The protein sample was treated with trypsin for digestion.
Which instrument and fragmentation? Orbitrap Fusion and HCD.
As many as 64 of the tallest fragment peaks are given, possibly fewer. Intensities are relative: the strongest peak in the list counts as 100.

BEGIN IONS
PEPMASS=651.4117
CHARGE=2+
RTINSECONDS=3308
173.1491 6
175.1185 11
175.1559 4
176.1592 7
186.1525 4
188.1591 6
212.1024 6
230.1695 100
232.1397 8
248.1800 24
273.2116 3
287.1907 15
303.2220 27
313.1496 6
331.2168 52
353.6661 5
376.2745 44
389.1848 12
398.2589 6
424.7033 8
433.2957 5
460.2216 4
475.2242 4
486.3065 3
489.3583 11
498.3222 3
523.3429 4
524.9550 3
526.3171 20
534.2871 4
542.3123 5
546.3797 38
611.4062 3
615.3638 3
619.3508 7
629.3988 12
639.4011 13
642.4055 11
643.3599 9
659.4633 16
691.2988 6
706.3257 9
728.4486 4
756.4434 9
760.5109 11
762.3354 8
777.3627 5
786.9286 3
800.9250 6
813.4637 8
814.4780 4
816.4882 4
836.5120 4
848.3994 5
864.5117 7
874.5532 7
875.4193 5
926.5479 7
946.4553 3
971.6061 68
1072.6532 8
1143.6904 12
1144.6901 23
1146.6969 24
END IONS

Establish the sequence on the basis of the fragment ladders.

With a charge of 2+, the precursor at m/z 651.4117 amounts to 1300.809 Da as a neutral molecule.

Beginning at water plus a proton (19.018), read the y ions from the C-terminus:
y1 376.2745: +357.2567 = K(+229.16)
y2 489.3583: +113.0838 = L/I
y3 546.3797: +57.0214 = G
y4 659.4633: +113.0836 = L/I
y5 760.5109: +101.0476 = T
y6 874.5532: +114.0423 = N
y7 971.6061: +97.0529 = P
Intact peptide (MH+) less the final y ion: 330.21 = T with the terminal +229.16

The b ions, taken from the N-terminus, build up from a proton (1.007):
b1 331.2168: +330.2095 = T with the terminal +229.16
b3 542.3123: +211.0955 = maybe N + P; order not shown
b4 643.3599: +101.0476 = T
b5 756.4434: +113.0835 = L/I
b6 813.4637: +57.0203 = G
b7 926.5479: +113.0842 = L/I
How far from the last b ion to MH+ minus water? 357.26 = K(+229.16)

The sequence assigned to this spectrum is [TMT6plex]-TPNTLGLK[TMT6plex], and its computed mass is 1300.812 Da. The steps do not tell L from I, so the letters chosen there are not shown by the ladders.

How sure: 99%
Annotation:
* 376.2745 = y1
* 489.3583 = y2
* 546.3797 = y3
* 659.4633 = y4
* 760.5109 = y5
* 874.5532 = y6
* 971.6061 = y7
* 486.3065 = y7++
* 331.2168 = b1
* 542.3123 = b3
* 643.3599 = b4
* 756.4434 = b5
* 813.4637 = b6
* 926.5479 = b7
* 303.2220 = a1
* 615.3638 = a4
* 728.4486 = a5
* 642.4055 = precursor-H2O++
* 212.1024 = internal-PN
* 313.1496 = internal-PNT
* 230.1695 = whole tag